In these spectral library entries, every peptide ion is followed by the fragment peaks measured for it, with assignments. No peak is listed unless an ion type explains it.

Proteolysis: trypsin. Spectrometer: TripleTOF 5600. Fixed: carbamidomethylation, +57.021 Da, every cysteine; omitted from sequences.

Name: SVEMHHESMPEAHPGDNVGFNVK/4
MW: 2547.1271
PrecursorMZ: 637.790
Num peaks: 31
110.071 68 H immonium
120.083 26 F immonium
130.085 12 y1-NH3
147.111 14 y1
159.112 100 a2
187.106 24 b2
246.181 10 y2
298.145 16 b3-H2O
316.154 12 b3
398.149 18 int. EMH
435.199 12 int. PEAH
564.316 34 y5
633.283 10 parent-H2O 4+
721.309 16 b6
777.436 14 y7
801.351 18 b22 3+
849.905 12 y16 2+
919.365 22 b8-H2O
937.379 19 b8
949.478 12 y9
974.427 10 y18-NH3 2+
1029.515 10 y10-NH3
1046.526 62 y10
1050.414 8 b9-H2O
1068.427 20 b9
1337.569 4 a12
1365.539 14 b12
1480.727 33 y14
1827.850 2 y17
2343.998 10 y21-H2O
2362.064 33 y21
P(correct): 0.99